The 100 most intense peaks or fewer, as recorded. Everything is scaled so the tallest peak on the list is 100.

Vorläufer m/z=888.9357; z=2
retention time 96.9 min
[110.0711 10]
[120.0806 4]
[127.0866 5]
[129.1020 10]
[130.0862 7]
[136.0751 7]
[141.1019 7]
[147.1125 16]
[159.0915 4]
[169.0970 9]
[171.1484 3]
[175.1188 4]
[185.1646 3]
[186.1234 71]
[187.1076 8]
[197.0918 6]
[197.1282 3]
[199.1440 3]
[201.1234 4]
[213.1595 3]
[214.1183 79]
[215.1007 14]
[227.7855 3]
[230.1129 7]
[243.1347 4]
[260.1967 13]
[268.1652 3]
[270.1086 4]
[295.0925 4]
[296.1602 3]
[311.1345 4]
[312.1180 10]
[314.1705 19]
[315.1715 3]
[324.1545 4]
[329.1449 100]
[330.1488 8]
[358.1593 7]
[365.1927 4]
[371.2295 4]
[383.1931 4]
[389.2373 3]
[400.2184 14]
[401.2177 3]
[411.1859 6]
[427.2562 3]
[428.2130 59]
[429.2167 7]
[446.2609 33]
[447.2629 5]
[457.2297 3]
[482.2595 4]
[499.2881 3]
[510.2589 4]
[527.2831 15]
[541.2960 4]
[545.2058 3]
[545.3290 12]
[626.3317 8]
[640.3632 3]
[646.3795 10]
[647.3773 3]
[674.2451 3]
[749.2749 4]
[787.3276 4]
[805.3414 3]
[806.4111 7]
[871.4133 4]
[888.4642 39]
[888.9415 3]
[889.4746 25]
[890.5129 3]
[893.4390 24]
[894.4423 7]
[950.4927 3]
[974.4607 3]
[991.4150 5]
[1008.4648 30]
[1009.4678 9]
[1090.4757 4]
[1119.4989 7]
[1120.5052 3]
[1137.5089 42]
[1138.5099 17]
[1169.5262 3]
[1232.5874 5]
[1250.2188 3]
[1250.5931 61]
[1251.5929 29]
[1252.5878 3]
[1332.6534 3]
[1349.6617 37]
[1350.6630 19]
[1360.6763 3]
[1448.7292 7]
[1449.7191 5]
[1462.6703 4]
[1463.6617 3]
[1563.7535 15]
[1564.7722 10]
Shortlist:
* NVDVVLEDSC[+57.0215]TVGEIK (99%)
Modifications: carbamidomethylation on C10 | Calculated monoisotopic mass: 1775.8611 Da | Backbone bonds with an ion: 14 of 15 | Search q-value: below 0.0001 | Organism: Mus musculus | Measured neutral mass: 1775.857 Da | Order taken from the database: N1-V2
Fragment matches:
129.1020	y1-H2O
130.0862	y1-NH3
147.1125	y1
171.1484	int. VV-CO
185.1646	int. VL-CO
186.1234	a2
187.1076	int. VD-CO
197.0918	b2-NH3
199.1440	int. VV
201.1234	int. TV
213.1595	int. VL
214.1183	b2
215.1007	int. VD
243.1347	int. LE
260.1967	y2
311.1345	b3-H2O
312.1180	b3-NH3
314.1705	int. VDV
315.1715	int. VDV 13C
329.1449	b3
330.1488	b3 13C
358.1593	int. LED
371.2295	y3-H2O
389.2373	y3
400.2184	a4
401.2177	a4 13C
411.1859	b4-NH3
427.2562	int. DVVL
428.2130	b4
429.2167	b4 13C
446.2609	y4
447.2629	y4 13C
457.2297	int. VLED
499.2881	a5
510.2589	b5-NH3
527.2831	b5
545.3290	y5
640.3632	b6
646.3795	y6
647.3773	y6 13C
806.4111	y7
888.9415	precursor²⁺
893.4390	y8
894.4423	y8 13C
1008.4648	y9
1009.4678	y9 13C
1119.4989	y10-H2O
1120.5052	y10-H2O 13C
1137.5089	y10
1138.5099	y10 13C
1232.5874	y11-H2O
1250.5931	y11
1251.5929	y11 13C
1252.5878	y11 13C2
1349.6617	y12
1350.6630	y12 13C
1448.7292	y13
1563.7535	y14

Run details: Derived from Mus musculus. For digestion, trypsin was used. How were the spectra acquired? On Orbitrap Exploris 480, using HCD.